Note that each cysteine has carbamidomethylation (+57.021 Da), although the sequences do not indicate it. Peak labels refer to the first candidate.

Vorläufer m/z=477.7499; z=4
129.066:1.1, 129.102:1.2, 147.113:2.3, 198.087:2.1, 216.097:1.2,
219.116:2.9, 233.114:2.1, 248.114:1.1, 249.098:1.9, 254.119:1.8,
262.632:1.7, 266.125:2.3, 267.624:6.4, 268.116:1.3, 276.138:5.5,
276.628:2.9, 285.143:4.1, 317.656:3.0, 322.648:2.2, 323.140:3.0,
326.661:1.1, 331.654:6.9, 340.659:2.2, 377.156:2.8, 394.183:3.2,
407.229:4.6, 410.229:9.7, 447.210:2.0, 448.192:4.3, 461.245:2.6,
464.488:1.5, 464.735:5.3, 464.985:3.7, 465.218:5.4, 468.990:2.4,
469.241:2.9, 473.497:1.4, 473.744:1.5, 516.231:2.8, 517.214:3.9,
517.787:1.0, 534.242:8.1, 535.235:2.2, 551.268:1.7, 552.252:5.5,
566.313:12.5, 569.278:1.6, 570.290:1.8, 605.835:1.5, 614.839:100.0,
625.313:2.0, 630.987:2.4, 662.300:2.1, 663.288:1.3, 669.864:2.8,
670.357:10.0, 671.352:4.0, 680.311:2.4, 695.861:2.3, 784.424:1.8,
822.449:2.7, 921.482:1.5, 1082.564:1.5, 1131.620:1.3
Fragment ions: 147.113 [y1 +K], 407.229 [y3 +PY], 570.290 [y4 +Y], 784.424 [y6 +LT], 921.482 [y7 +H], 461.245 [y7++], 517.787 [y8++ +L], 1131.620 [y9 +P], 566.313 [y9++], 614.839 [y10++ +P], 410.229 [y10+++], 266.125 [b2 +QH], 394.183 [b3 +Q], 465.218 [b4 +A], 233.114 [b4++], 552.252 [b5 +S], 276.628 [b5++], 680.311 [b6 +Q], 340.659 [b6++], 129.102 [y1-H2O], 605.835 [y10-H2O++], 669.864 [y11-H2O++], 670.357 [y11-NH3++], 248.114 [b2-H2O], 249.098 [b2-NH3], 377.156 [b3-NH3], 447.210 [b4-H2O], 448.192 [b4-NH3], 534.242 [b5-H2O], 267.624 [b5-H2O++], 268.116 [b5-NH3++], 662.300 [b6-H2O], 663.288 [b6-NH3], 331.654 [b6-H2O++], 473.497 [p-NH3++++], 198.087 [int(SQ-H2O)], 216.097 [int(SQ)], 473.744 [p-NH3++++ isotope]
Peptide: QHQASQPPLHLTYPYK, probability 99%
Formula: C88H130N24O24; Calculated mass: 1906.9690 Da; Intensity explained: 76%; Order taken from the database: Q1-H2, L11-T12, P14-Y15

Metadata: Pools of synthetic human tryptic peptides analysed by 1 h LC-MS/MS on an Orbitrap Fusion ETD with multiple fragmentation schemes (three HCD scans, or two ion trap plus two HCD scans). MS2 fragmentation method: HCD. Origin: chemical peptide synthesis.